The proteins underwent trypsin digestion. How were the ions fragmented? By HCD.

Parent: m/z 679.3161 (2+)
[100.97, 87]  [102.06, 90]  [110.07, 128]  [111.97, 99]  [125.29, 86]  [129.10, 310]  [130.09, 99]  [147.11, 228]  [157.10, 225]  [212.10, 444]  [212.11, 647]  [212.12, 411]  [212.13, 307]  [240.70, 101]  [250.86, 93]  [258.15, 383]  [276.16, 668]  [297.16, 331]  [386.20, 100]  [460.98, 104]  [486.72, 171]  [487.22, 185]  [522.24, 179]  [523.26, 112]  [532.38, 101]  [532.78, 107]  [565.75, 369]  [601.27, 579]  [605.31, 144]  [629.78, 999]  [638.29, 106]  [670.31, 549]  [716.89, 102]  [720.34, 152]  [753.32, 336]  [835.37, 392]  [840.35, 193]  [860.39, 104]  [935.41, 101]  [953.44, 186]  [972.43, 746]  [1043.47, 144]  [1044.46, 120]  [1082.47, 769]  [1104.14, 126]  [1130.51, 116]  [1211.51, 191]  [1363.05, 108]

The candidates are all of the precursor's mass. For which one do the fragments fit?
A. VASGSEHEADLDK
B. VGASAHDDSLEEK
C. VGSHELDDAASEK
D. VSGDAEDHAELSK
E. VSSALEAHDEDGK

B
In terms of matched b and y ions, the counts are 6 for A, 22 for B, 7 for C, 3 for D and 3 for E.

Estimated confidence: very high
Fragment assignments:
147.11  y1
276.16  y2
605.31  y5
720.34  y6
835.37  y7
972.43  y8
486.72  y8^2+
1043.47  y9
522.24  y9^2+
1130.51  y10
565.75  y10^2+
601.27  y11^2+
629.78  y12^2+
157.10  b2
386.20  b5
523.26  b6
638.29  b7
753.32  b8
840.35  b9
953.44  b10
1082.47  b11
1211.51  b12
130.09  y1-NH3
258.15  y2-H2O
297.16  b4-H2O
935.41  b10-H2O
129.10  a2
670.31  precursor-H2O^2+
102.06  immonium E
110.07  immonium H
487.22  y8^2+ isotope